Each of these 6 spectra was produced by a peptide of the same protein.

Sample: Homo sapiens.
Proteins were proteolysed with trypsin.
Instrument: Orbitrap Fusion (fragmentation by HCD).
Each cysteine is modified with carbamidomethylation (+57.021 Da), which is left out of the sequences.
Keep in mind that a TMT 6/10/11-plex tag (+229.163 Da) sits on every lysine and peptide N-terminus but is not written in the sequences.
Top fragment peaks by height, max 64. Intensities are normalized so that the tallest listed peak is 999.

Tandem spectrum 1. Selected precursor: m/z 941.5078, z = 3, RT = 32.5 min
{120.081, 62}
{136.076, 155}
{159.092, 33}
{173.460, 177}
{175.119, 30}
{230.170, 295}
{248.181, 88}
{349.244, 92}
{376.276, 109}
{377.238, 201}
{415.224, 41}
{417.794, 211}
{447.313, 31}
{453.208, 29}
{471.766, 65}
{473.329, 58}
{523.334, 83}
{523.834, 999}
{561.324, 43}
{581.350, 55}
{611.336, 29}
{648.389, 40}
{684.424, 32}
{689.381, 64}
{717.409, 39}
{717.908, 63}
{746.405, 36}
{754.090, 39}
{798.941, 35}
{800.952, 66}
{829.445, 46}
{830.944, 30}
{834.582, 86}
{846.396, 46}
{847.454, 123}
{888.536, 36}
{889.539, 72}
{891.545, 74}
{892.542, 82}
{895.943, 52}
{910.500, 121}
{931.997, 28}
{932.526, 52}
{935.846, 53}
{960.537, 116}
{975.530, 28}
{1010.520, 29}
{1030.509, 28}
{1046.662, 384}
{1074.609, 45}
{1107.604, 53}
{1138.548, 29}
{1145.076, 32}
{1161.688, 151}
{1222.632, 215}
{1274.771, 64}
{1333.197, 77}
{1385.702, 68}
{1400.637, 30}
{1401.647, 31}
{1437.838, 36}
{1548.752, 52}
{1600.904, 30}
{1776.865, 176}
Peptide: FPSQGTIFDYYIDPDTKK
Match confidence: fairly high, 90%
Peak labels: {"Imm-F": 120.08, "Imm-Y": 136.08, "tag ion": 230.17, "a1": 349.24, "y1": 376.28, "b1": 377.24, "y3++": 417.79, "y5++": 523.83, "b3": 561.32, "y6++": 581.35, "b4": 689.38, "b5": 746.41, "y9++": 800.95, "b6-H2O": 829.45, "y3": 834.58, "b6": 847.45, "y11++": 932.00, "precursor-NH3+++": 935.85, "b7": 960.54, "y5": 1046.66, "b8": 1107.60, "y6": 1161.69, "b9": 1222.63, "y7": 1274.77, "b10": 1385.70, "y8": 1437.84, "b11": 1548.75, "y9": 1600.90, "b13": 1776.87}

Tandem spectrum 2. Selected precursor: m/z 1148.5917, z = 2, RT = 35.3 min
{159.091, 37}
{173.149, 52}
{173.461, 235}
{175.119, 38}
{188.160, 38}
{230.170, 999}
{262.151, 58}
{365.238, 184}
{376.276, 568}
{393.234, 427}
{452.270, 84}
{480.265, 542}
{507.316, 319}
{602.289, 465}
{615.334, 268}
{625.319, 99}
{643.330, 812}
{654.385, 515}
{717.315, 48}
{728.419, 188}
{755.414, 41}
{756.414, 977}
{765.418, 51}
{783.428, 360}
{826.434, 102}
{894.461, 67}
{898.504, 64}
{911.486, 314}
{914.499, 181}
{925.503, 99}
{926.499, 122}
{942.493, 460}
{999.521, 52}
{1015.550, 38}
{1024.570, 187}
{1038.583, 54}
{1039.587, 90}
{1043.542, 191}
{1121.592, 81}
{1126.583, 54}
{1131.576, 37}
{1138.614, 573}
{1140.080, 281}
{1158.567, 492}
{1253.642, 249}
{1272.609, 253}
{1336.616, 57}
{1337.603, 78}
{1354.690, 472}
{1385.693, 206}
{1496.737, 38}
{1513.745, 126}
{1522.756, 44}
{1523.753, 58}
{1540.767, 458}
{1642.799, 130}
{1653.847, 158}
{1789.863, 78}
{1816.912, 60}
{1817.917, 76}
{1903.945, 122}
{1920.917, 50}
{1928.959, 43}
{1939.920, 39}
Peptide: YSYLWTDNLQEFMK
Match confidence: high, 99%
Peak labels: {"Imm-W": 159.09, "tag ion": 230.17, "a1": 365.24, "y1": 376.28, "b1": 393.23, "a2": 452.27, "b2": 480.27, "y2": 507.32, "a3": 615.33, "b3-H2O": 625.32, "b3": 643.33, "y3": 654.39, "a4": 728.42, "b4": 756.41, "y4-H2O": 765.42, "y4": 783.43, "y5-NH3": 894.46, "y5": 911.49, "a5": 914.50, "b5": 942.49, "a6": 1015.55, "y6": 1024.57, "b6": 1043.54, "y7-NH3": 1121.59, "y7": 1138.61, "precursor-NH3++": 1140.08, "b7": 1158.57, "y8": 1253.64, "b8": 1272.61, "y9": 1354.69, "b9": 1385.69, "b10-NH3": 1496.74, "b10": 1513.75, "y10-H2O": 1522.76, "y10-NH3": 1523.75, "y10": 1540.77, "b11": 1642.80, "y11": 1653.85, "b12": 1789.86, "y12": 1816.91, "y12 iso1": 1817.92, "y13": 1903.95, "b13": 1920.92}

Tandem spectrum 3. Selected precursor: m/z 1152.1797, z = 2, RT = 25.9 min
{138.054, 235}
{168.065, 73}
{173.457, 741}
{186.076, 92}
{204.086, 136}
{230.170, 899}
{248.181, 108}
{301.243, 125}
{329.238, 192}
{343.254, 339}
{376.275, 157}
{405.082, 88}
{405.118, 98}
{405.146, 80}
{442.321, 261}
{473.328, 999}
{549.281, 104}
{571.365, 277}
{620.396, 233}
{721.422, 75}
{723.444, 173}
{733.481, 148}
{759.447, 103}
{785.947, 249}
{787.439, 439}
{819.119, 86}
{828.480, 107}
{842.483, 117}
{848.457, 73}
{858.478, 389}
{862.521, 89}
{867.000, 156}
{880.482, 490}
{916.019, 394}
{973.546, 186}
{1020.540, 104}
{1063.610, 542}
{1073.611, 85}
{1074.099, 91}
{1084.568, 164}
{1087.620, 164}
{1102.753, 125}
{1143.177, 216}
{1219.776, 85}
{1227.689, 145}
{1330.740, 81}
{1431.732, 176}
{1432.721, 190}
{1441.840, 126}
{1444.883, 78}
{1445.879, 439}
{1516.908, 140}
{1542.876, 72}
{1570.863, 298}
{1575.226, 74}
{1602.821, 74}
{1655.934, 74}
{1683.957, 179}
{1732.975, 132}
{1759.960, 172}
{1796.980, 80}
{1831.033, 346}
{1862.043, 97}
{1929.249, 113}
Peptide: LVESEAPEKEIFPK
Match confidence: high, 99%
Peak labels: {"tag ion": 230.17, "b1": 343.25, "y1": 376.28, "b2": 442.32, "y2": 473.33, "b3": 571.37, "y3": 620.40, "b9++": 721.42, "y8++": 723.44, "y4": 733.48, "a5": 759.45, "b10++": 785.95, "b5": 787.44, "b11++": 842.48, "b6": 858.48, "y5": 862.52, "y11++": 867.00, "b12++": 916.02, "b8": 1084.57, "precursor-H2O++": 1143.18, "y6": 1219.78, "b9": 1441.84, "y8": 1445.88, "y9": 1516.91, "a10": 1542.88, "b10": 1570.86, "b11": 1683.96, "y11": 1732.98, "b12": 1831.03, "y12": 1862.04}

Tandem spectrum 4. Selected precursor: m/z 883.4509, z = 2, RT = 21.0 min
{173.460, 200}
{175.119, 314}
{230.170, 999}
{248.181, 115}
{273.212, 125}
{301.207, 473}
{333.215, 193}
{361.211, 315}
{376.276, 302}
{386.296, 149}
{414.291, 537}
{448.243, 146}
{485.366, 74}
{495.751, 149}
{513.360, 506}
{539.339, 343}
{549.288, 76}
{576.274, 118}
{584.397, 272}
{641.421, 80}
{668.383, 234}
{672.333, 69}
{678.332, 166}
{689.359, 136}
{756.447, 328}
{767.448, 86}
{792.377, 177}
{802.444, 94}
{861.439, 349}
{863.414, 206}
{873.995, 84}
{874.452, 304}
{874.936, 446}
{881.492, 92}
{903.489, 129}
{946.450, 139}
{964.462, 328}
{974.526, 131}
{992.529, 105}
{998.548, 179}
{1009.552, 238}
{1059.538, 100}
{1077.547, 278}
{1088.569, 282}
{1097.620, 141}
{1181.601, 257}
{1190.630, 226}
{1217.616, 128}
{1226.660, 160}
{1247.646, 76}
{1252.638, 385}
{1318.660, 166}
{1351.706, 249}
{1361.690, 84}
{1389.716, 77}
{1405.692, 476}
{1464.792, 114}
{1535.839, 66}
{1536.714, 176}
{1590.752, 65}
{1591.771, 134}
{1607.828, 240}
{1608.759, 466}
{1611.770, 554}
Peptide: MSTENATILGNTER
Match confidence: high, 99%
Peak labels: {"y1": 175.12, "tag ion": 230.17, "a1": 333.22, "b1": 361.21, "b2": 448.24, "b3": 549.29, "y5": 576.27, "y6-NH3": 672.33, "b4": 678.33, "y6": 689.36, "b5": 792.38, "y7": 802.44, "b6": 863.41, "precursor-H2O++": 874.45, "precursor-NH3++": 874.94, "y8": 903.49, "b7-H2O": 946.45, "b7": 964.46, "y9": 974.53, "b8-H2O": 1059.54, "b8": 1077.55, "y10": 1088.57, "b9": 1190.63, "y11": 1217.62, "b10": 1247.65, "y12": 1318.66, "b11": 1361.69, "y13": 1405.69, "b13": 1591.77}

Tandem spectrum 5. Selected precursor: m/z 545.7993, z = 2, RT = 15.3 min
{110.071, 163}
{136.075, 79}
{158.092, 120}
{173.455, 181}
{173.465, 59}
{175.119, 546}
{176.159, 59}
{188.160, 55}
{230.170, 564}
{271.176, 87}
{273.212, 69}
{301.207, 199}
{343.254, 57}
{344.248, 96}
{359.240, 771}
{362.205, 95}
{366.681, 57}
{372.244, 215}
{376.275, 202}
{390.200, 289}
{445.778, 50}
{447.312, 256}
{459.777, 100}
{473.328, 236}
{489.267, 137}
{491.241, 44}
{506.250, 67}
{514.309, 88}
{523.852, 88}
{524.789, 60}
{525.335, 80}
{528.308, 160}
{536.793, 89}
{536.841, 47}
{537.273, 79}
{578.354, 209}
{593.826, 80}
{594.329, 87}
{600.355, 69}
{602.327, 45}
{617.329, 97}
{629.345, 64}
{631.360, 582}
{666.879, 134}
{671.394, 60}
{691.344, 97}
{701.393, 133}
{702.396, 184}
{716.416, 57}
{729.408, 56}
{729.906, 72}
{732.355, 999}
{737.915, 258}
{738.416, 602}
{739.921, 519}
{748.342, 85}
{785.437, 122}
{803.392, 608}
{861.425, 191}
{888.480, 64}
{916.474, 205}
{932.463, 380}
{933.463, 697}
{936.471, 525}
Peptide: CVQDAIR
Match confidence: high, 99%
Peak labels: {"y1-NH3": 158.09, "y1": 175.12, "tag ion": 230.17, "y2-NH3": 271.18, "y3": 359.24, "a1": 362.21, "b1": 390.20, "b2": 489.27, "precursor-H2O++": 536.79, "y5": 602.33, "b3": 617.33, "y6": 701.39, "b4": 732.36, "b5": 803.39, "a6": 888.48, "b6": 916.47}

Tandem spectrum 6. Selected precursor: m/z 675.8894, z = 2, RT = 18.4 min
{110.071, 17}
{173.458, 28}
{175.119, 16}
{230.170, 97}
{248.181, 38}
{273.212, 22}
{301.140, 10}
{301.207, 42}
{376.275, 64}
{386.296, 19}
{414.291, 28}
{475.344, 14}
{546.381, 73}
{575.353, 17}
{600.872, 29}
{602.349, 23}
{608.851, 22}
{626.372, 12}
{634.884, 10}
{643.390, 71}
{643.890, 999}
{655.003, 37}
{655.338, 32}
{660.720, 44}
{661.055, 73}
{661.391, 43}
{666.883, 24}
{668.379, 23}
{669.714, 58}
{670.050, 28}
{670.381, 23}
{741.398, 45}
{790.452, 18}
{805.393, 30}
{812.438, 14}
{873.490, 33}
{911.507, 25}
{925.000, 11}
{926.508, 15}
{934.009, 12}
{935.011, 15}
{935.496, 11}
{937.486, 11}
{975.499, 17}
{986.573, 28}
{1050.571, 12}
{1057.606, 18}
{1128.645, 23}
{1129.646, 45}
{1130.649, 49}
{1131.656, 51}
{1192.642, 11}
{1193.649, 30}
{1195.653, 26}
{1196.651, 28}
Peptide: ALM(+15.99)EDAVK
Match confidence: high, 99%
Peak labels: {"tag ion": 230.17, "a1": 273.21, "b1": 301.21, "y1": 376.28, "a2": 386.30, "b2": 414.29, "y2": 475.34, "y3": 546.38, "b4-CH4SO": 626.37, "precursor-CH4SO++": 643.89, "precursor-H2O++": 666.88, "b5-CH4SO": 741.40, "y5": 790.45, "b5": 805.39, "b6-CH4SO": 812.44, "y6-CH4SO": 873.49, "b7-CH4SO": 911.51, "y6": 937.49, "b7": 975.50, "y7-CH4SO": 986.57, "y7": 1050.57}

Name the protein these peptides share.
Dynein axonemal heavy chain 17 (DNAH17, Q9UFH2).